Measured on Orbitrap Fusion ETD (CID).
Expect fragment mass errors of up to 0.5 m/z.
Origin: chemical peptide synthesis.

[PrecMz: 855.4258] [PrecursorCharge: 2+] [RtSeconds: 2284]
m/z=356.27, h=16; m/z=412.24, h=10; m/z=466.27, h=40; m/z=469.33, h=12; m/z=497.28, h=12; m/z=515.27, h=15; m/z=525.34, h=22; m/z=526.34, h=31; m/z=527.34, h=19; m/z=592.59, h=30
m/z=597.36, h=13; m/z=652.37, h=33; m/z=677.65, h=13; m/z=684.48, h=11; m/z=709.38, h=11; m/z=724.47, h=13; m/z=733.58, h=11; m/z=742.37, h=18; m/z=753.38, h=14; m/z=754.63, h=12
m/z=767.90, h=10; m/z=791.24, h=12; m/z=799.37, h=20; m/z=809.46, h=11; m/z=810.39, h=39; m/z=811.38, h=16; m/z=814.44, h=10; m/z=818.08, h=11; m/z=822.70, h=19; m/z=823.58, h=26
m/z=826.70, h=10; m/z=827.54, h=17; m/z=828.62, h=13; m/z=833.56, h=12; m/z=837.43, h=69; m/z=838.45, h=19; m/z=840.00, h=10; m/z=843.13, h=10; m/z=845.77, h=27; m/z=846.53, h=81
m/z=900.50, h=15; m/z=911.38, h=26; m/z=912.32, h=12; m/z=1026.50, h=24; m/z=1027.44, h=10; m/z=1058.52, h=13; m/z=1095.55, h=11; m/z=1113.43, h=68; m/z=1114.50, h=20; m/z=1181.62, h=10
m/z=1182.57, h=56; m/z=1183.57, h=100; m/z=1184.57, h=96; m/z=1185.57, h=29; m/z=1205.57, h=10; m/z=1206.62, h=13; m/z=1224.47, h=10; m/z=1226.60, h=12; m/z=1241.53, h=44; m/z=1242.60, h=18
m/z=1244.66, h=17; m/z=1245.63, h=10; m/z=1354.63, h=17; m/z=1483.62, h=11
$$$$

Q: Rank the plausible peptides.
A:
- LIEIQSDTGTWYQR: 99%

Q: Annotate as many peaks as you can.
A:
parent-H2O²⁺	846.53
y9	1113.43
y10	1241.53
y3	466.27
y6	810.39
y4	652.37
y7	911.38
y8	1026.50
y9 M+1	1114.50
b7	799.37
y12²⁺	742.37
y10 M+1	1242.60
b11	1244.66
y11	1354.63
y6 M+1	811.38
b3	356.27
b8	900.50
y5	753.38
b5	597.36
b10	1058.52
b11-H2O	1226.60
y7 M+1	912.32
b4	469.33
b6	684.48
y12	1483.62
y10-NH3	1224.47
b11 M+1	1245.63
y8 M+1	1027.44

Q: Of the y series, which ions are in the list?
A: y3, y4, y5, y6, y7, y8, y9, y10, y11 and y12.

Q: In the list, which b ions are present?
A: b3, b4, b5, b6, b7, b8, b10 and b11.